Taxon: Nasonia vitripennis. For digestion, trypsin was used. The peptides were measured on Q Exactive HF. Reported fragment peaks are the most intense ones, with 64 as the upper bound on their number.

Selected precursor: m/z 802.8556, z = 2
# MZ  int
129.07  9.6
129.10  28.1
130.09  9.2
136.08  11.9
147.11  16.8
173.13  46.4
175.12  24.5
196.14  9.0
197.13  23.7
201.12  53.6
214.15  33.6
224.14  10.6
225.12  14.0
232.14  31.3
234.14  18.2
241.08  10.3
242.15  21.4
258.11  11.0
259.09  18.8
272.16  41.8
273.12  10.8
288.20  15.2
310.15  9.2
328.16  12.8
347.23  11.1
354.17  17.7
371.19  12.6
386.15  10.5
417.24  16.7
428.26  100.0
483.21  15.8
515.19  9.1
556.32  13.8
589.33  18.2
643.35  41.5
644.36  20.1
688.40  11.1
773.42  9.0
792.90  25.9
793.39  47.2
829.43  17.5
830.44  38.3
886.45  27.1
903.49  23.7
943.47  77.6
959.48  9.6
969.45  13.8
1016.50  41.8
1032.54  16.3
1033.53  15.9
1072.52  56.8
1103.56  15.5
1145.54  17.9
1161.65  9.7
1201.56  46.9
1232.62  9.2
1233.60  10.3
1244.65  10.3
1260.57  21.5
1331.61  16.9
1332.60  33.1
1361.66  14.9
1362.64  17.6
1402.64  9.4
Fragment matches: 175.12 is y1; 232.14 is y2; 428.26 is y4; 556.32 is y5; 643.35 is y6; 829.43 is y7; 886.45 is y8; 943.47 is y9; 1072.52 is y10; 1201.56 is y11; 1332.60 is y12; 129.07 is b2; 273.12 is b4; 386.15 is b5-H2O; 515.19 is b6-H2O
Hits: {"GAGSMEEGGWSQPVGR": "90%"}
Calculated monoisotopic mass: 1603.7049 Da | Precursor error: -5.1 ppm | Cleavages seen: 12 of 15 | Source protein: Eukaryotic translation initiation factor 4 gamma 3-like (A0A7M6UG08)
Further peaks fit a co-eluting peptide: SLAADEGEGEQVELR [z=2] - 201.12 is b2; 272.16 is b3; 288.20 is y2; 417.24 is y3; 830.44 is y7; 959.48 is y8; 1016.50 is y9; 1145.54 is y10; 1260.57 is y11; 1331.61 is y12; 1402.64 is y13